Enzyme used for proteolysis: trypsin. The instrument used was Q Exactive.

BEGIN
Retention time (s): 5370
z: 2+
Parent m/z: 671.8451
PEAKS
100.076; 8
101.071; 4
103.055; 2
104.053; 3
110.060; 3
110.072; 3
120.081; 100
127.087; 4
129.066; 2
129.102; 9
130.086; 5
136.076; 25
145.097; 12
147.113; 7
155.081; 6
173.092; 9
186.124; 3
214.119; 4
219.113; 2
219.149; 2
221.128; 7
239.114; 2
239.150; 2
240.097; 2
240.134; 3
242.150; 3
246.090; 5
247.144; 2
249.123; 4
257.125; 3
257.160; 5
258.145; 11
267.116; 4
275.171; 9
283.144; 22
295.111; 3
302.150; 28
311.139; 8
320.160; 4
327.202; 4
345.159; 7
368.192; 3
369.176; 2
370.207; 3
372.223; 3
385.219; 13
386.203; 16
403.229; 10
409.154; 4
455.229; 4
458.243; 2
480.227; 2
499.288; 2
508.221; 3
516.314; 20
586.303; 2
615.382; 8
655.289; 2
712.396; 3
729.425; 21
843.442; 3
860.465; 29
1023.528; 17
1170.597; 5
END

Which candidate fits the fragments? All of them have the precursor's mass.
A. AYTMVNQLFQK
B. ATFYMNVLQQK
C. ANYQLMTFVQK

(B)
The b and y ions that match come to 2 for A, 11 for B and 2 for C.

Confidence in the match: 0.99
Peak identities: 120.08 [F immonium] | 860.47 [y_7] | 302.15 [b_3-H2O] | 136.08 [Y immonium] | 283.14 [internal-FY-CO] | 729.43 [y_6] | 516.31 [y_4] | 1023.53 [y_8] | 386.20 [y_3-NH3] | 385.22 [y_3-H2O] | 145.10 [a_2] | 258.15 [y_2-NH3] | 403.23 [y_3] | 173.09 [b_2] | 275.17 [y_2] | 129.10 [y_1-H2O] | 615.38 [y_5] | 311.14 [internal-FY] | 147.11 [y_1] | 345.16 [internal-MNV] | 221.13 [internal-TF-CO] | 155.08 [b_2-H2O] | 257.16 [y_2-H2O] | 1170.60 [y_9] | 246.09 [internal-MN] | 130.09 [y_1-NH3] | 320.16 [b_3] | 267.12 [internal-YM-CO] | 409.15 [internal-YMN] | 101.07 [Q immonium] | 327.20 [internal-NVL] | 214.12 [internal-NV] | 249.12 [internal-TF] | 508.22 [internal-YMNV] | 186.12 [internal-NV-CO] | 242.15 [internal-LQ] | 257.13 [internal-QQ] | 295.11 [internal-YM] | 712.40 [y_6-NH3] | 843.44 [y_7-NH3] | 370.21 [internal-LQQ] | 104.05 [M immonium] | 458.24 [internal-MNVL] | 499.29 [y_4-NH3]